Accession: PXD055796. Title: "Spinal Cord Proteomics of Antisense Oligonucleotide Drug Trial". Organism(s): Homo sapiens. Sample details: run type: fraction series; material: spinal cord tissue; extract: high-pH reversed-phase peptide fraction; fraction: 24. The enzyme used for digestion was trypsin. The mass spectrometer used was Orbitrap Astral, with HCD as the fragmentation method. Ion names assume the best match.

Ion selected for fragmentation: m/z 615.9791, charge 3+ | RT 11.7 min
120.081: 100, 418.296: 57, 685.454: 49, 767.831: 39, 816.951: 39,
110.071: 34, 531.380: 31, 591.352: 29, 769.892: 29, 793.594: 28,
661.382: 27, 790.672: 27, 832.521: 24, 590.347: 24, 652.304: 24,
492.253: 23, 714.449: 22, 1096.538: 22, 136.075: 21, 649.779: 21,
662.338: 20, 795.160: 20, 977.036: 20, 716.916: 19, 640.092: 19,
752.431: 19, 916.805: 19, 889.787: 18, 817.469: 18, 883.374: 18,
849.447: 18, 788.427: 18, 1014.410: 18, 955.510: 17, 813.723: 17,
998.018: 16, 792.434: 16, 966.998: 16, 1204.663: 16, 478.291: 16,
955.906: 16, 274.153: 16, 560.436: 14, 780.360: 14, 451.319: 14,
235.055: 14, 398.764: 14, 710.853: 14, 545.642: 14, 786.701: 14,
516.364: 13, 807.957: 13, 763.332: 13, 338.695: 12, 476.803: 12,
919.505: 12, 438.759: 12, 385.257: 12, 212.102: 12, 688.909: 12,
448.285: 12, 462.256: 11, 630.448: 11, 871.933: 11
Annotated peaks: 652.30 is y6 | 780.36 is y7 +Q | 883.37 is y8 +C | 1014.41 is y9 +M | 418.30 is b1 +[TMTpro]-I | 531.38 is b2 +I | 685.45 is b4 +PG | 832.52 is b5 +F | 763.33 is y7-NH3 | 120.08 is immonium F
Candidate: [TMTpro]-IIPGFMCQGGDFTR
Conf.: very high, 99%
Chemical formula: C76[13C]7H129N19[15N]2O22S2
Theoretical neutral mass: 1844.9238 Da
Error: -4.5 ppm
Backbone bonds with an ion: 7 of 13